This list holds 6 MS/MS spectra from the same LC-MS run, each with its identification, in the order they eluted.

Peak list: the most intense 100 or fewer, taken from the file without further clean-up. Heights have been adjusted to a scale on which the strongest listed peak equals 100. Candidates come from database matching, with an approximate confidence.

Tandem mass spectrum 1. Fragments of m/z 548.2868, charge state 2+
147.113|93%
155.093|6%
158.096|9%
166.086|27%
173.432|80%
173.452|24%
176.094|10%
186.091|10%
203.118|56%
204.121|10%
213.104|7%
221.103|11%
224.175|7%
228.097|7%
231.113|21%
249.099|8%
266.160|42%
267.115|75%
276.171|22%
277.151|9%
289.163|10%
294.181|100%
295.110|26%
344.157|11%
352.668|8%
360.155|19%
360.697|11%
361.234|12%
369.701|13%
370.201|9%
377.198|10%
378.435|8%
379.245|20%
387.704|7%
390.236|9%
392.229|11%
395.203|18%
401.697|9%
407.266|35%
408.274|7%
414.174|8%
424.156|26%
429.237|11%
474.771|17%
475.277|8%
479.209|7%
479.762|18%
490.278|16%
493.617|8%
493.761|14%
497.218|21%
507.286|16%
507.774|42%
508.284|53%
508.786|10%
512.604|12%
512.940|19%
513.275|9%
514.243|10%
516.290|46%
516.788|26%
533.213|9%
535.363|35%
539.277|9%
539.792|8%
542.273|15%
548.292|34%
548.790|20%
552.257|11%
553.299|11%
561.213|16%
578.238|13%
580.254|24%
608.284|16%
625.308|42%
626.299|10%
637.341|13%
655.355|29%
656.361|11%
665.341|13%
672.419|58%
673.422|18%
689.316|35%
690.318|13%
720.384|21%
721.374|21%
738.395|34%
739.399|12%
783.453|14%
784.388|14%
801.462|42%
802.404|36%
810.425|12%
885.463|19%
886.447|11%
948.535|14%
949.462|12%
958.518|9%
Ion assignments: 147.113 [y1+], 231.113 [b2-CH4SO+], 267.115 [a2+], 276.171 [y2-H2O+], 277.151 [y2-NH3+], 294.181 [y2+], 295.110 [b2+], 360.155 [b3-CH4SO+], 379.245 [internal-HKI], 390.236 [y3-NH3+], 392.229 [y6-H2O++], 395.203 [internal-EHK], 401.697 [b6++], 407.266 [y3+], 424.156 [b3+], 474.771 [y7++], 475.277 [y7++ isotope], 497.218 [b4-CH4SO+], 516.290 [precursor-CH4SO++], 516.788 [precursor-CH4SO++ isotope], 535.363 [y4+], 539.277 [precursor-H2O++], 542.273 [internal-FEHK], 561.213 [b4+], 625.308 [b5-CH4SO+], 672.419 [y5+], 673.422 [y5+ isotope], 689.316 [b5+], 690.318 [b5+ isotope], 738.395 [b6-CH4SO+], 739.399 [b6-CH4SO+ isotope], 783.453 [y6-H2O+], 784.388 [b6-H2O+], 801.462 [y6+], 802.404 [b6+], 885.463 [b7-CH4SO+], 948.535 [y7+], 949.462 [b7+]
Sequence: M[+15.9949]FEHKIFK, high
PTMs: oxidation on M1

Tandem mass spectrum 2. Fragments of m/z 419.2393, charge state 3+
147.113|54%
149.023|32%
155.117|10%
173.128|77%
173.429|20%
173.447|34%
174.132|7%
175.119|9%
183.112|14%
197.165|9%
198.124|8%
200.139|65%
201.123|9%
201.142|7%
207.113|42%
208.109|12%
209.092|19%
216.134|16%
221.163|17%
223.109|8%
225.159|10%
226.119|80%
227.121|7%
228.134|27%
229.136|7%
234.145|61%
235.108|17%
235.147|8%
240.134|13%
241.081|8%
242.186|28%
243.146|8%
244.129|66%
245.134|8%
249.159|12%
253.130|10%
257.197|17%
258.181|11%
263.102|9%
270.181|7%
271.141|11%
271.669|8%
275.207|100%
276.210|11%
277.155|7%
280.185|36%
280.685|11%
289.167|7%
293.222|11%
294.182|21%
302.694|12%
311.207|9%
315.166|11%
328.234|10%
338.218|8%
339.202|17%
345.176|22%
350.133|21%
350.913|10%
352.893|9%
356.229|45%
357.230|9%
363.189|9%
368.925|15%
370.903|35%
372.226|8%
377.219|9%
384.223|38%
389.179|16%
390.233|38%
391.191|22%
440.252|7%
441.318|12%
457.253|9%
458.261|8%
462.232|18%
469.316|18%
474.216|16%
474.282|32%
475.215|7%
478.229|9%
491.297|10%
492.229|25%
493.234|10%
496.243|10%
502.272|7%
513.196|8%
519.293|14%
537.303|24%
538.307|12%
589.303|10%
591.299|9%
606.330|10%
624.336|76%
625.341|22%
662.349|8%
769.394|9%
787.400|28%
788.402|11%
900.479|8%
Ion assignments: 147.113 [y1+], 225.159 [b2-NH3+], 242.186 [b2+], 257.197 [y2-H2O+], 258.181 [y2-NH3+], 275.207 [y2+], 276.210 [y2+ isotope], 328.234 [a3+], 338.218 [b3-H2O+], 339.202 [b3-NH3+], 350.133 [internal-SFD], 356.229 [b3+], 357.230 [b3+ isotope], 372.226 [y3-H2O+], 390.233 [y3+], 441.318 [a4+], 469.316 [b4+], 478.229 [internal-NLYS], 513.196 [internal-YSFD], 519.293 [y4-H2O+], 537.303 [y4+], 538.307 [y4+ isotope], 606.330 [y5-H2O+], 624.336 [y5+], 625.341 [y5+ isotope], 769.394 [y6-H2O+], 787.400 [y6+], 788.402 [y6+ isotope], 900.479 [y7+]
Sequence: LKNLYSFDKK, high
PTMs: none

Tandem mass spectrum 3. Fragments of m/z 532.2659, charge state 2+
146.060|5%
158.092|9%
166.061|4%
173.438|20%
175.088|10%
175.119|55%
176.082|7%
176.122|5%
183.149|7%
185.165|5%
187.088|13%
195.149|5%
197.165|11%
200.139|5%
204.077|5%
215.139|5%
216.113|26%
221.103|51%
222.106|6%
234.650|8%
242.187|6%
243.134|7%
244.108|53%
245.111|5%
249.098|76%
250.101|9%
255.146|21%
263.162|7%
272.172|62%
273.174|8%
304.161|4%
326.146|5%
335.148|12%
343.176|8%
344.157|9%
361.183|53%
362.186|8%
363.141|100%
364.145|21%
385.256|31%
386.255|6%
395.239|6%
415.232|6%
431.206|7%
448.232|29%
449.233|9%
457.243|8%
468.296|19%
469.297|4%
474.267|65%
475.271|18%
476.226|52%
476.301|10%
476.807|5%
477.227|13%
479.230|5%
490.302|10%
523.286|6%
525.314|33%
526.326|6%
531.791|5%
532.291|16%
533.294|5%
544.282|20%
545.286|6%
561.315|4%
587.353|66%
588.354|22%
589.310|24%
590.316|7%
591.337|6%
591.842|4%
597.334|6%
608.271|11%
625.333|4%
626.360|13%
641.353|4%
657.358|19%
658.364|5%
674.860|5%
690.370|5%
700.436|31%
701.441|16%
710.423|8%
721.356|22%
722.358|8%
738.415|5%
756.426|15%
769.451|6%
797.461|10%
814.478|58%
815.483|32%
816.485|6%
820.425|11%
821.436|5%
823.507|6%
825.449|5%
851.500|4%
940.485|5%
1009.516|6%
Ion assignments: 200.139 [y2-H2O+], 216.113 [a2+], 244.108 [b2+], 245.111 [b2+ isotope], 343.176 [b3+], 361.183 [y6++], 415.232 [y4-CH4SO+], 479.230 [y4+], 608.271 [y5+], 657.358 [y6-CH4SO+], 658.364 [y6-CH4SO+ isotope], 721.356 [y6+], 722.358 [y6+ isotope], 756.426 [y7-CH4SO+], 820.425 [y7+], 821.436 [y7+ isotope]
Sequence: GWVLENM[+15.9949]AK, fairly high
PTMs: oxidation on M7

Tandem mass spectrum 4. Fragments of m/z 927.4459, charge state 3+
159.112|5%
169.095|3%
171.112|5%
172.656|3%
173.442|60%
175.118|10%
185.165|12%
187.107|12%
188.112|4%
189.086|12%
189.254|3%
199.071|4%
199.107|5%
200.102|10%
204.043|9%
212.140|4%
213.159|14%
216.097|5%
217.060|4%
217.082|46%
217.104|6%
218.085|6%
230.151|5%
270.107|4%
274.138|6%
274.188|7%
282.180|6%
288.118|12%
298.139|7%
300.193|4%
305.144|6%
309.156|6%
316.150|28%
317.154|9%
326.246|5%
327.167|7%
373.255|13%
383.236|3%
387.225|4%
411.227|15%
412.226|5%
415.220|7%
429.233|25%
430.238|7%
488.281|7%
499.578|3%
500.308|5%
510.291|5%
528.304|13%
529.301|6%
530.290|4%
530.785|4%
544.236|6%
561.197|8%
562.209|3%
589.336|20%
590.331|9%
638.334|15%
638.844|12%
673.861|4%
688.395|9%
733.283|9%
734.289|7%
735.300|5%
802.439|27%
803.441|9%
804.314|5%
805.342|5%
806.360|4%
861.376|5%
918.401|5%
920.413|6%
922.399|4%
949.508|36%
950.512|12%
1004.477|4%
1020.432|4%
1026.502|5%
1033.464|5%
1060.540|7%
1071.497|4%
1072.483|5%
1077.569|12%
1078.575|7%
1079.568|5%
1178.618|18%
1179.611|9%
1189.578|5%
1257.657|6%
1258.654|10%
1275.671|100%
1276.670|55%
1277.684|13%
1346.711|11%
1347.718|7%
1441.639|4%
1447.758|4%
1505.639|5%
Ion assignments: 169.095 [internal-AP], 171.112 [internal-PT-CO], 175.118 [y1+], 189.086 [a2+], 199.071 [b2-H2O+], 199.107 [internal-PT], 200.102 [internal-AQ], 212.140 [internal-TK-H2O], 217.082 [b2+], 218.085 [b2+ isotope], 230.151 [internal-TK], 270.107 [b3-H2O+], 274.188 [y2+], 288.118 [b3+], 298.139 [internal-VTD-H2O], 309.156 [internal-PTQ-H2O], 316.150 [internal-VTD], 317.154 [internal-VTD isotope], 327.167 [internal-PTQ], 373.255 [y3+], 415.220 [internal-VTDV], 488.281 [y4+], 530.290 [y9-H2O++], 544.236 [b6+], 561.197 [internal-PSNM[+15.9949]D], 589.336 [y5+], 638.334 [y11++], 673.861 [y12++], 688.395 [y6+], 802.439 [y7+], 803.441 [y7+ isotope], 949.508 [y8+], 950.512 [y8+ isotope], 1004.477 [y18++], 1060.540 [y9-NH3+], 1071.497 [b11+], 1077.569 [y9+], 1078.575 [y9+ isotope], 1178.618 [y10+], 1179.611 [y10+ isotope], 1257.657 [y11-H2O+], 1258.654 [y11-NH3+], 1275.671 [y11+], 1276.670 [y11+ isotope], 1277.684 [y11+ 2nd isotope], 1346.711 [y12+], 1347.718 [y12+ isotope], 1447.758 [y13+], 1505.639 [b15+]
Sequence: SEAQGATKPSNM[+15.9949]DTAPTQFNVTDVVR, high
PTMs: oxidation on M12

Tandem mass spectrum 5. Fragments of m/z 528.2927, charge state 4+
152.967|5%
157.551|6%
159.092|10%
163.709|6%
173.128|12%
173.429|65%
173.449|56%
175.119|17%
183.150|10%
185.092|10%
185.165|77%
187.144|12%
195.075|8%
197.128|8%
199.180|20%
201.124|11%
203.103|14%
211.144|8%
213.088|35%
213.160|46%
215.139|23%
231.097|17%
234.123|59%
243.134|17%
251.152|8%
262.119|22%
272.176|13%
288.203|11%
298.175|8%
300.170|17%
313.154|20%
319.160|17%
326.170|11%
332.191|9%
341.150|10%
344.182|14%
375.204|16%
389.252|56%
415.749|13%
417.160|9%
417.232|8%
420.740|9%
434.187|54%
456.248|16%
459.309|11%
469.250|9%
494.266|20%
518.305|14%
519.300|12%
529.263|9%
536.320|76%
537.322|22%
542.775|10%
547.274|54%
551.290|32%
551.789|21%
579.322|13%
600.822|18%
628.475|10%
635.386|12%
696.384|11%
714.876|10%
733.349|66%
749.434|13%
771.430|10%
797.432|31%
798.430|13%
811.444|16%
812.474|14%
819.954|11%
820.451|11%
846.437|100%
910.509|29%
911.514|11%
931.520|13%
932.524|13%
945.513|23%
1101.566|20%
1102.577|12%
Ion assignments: 175.119 [y1+], 234.123 [a2+], 262.119 [b2+], 288.203 [y2+], 375.204 [b3+], 389.252 [y3+], 456.248 [internal-LENV], 518.305 [y4-H2O+], 536.320 [y4+], 537.322 [y4+ isotope], 579.322 [y15+++], 635.386 [y5+], 749.434 [y6+], 771.430 [y13++], 811.444 [y14-NH3++], 819.954 [y14++], 820.451 [y14++ isotope]
Sequence: NFIPPIKGHDLENVFTLR, high
PTMs: none

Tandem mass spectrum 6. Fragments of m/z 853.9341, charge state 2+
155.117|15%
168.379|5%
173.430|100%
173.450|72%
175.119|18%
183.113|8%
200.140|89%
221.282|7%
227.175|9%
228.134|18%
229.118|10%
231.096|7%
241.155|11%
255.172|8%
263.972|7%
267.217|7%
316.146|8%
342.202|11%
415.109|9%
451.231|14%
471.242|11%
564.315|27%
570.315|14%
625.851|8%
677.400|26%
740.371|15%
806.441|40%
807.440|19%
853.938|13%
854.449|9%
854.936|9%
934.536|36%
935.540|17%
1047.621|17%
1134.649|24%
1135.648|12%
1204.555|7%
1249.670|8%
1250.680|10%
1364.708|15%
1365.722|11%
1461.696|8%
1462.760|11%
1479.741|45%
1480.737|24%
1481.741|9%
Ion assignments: 175.119 [y1+], 200.140 [a2+], 227.175 [internal-IL], 228.134 [b2+], 229.118 [internal-ID], 451.231 [y3+], 564.315 [y4+], 677.400 [y5+], 740.371 [y12++], 806.441 [y6+], 807.440 [y6+ isotope], 853.938 [precursor++], 934.536 [y7+], 935.540 [y7+ isotope], 1047.621 [y8+], 1134.649 [y9+], 1135.648 [y9+ isotope], 1249.670 [y10+], 1250.680 [y10+ isotope], 1364.708 [y11+], 1365.722 [y11+ isotope], 1479.741 [y12+], 1480.737 [y12+ isotope], 1481.741 [y12+ 2nd isotope]
Sequence: NIDDDSIKEILFER, high
PTMs: none

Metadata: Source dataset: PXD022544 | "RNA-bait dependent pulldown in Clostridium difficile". Species sampled: Clostridioides difficile 630. The enzyme used for digestion was trypsin. Fragmentation by HCD; spectra measured on Orbitrap Fusion.